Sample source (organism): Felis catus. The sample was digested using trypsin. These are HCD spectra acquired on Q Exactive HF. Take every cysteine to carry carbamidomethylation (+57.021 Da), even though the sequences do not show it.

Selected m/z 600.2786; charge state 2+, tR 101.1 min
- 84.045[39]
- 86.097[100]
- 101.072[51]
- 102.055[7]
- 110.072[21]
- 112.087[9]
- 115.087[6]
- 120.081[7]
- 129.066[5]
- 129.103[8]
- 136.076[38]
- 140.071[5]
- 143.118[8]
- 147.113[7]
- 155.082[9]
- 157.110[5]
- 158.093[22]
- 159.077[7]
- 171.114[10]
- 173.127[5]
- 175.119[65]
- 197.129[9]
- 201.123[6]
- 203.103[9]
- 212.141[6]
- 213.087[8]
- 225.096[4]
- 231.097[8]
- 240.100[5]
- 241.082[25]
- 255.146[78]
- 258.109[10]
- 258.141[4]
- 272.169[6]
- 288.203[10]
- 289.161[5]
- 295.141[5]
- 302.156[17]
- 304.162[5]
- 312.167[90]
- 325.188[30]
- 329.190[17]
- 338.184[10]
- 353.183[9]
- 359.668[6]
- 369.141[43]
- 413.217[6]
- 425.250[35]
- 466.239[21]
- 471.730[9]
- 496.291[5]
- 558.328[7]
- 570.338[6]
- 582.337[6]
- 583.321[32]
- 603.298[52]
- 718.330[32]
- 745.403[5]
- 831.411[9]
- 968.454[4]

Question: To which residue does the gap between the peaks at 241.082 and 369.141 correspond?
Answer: Peak-to-peak difference 128.059; matches glutamine (Q), residue mass 128.059.

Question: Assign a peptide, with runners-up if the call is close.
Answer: (pyro)-QEQIDHQYR
Estimated probability: 99%

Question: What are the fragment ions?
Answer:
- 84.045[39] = a1
- 86.097[100] = immonium L/I
- 101.072[51] = immonium Q
- 102.055[7] = immonium E
- 110.072[21] = immonium H
- 112.087[9] = immonium R-17
- 115.087[6] = none
- 120.081[7] = none
- 129.066[5] = none
- 129.103[8] = none
- 136.076[38] = immonium Y
- 140.071[5] = none
- 143.118[8] = none
- 147.113[7] = none
- 155.082[9] = none
- 157.110[5] = y1-18
- 158.093[22] = y1-17
- 159.077[7] = none
- 171.114[10] = none
- 173.127[5] = none
- 175.119[65] = y1
- 197.129[9] = none
- 201.123[6] = none
- 203.103[9] = none
- 212.141[6] = none
- 213.087[8] = a2
- 225.096[4] = none
- 231.097[8] = none
- 240.100[5] = int. EQ-18
- 241.082[25] = b2
- 255.146[78] = none
- 258.109[10] = int. EQ
- 258.141[4] = none
- 272.169[6] = none
- 288.203[10] = none
- 289.161[5] = none
- 295.141[5] = none
- 302.156[17] = y4^2
- 304.162[5] = none
- 312.167[90] = none
- 325.188[30] = none
- 329.190[17] = none
- 338.184[10] = y2
- 353.183[9] = none
- 359.668[6] = y5^2
- 369.141[43] = b3
- 413.217[6] = none
- 425.250[35] = none
- 466.239[21] = y3
- 471.730[9] = y7-17^2
- 496.291[5] = none
- 558.328[7] = none
- 570.338[6] = none
- 582.337[6] = none
- 583.321[32] = none
- 603.298[52] = y4
- 718.330[32] = y5
- 745.403[5] = none
- 831.411[9] = y6
- 968.454[4] = none

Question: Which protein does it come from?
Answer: Spectrin alpha, non-erythrocytic 1 (SPTAN1, A0ABI8AFU3), residues 1046 to 1054.

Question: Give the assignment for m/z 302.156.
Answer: That peak, m/z 302.156, is y4^2: the last 4 residues (HQYR), charge 2+.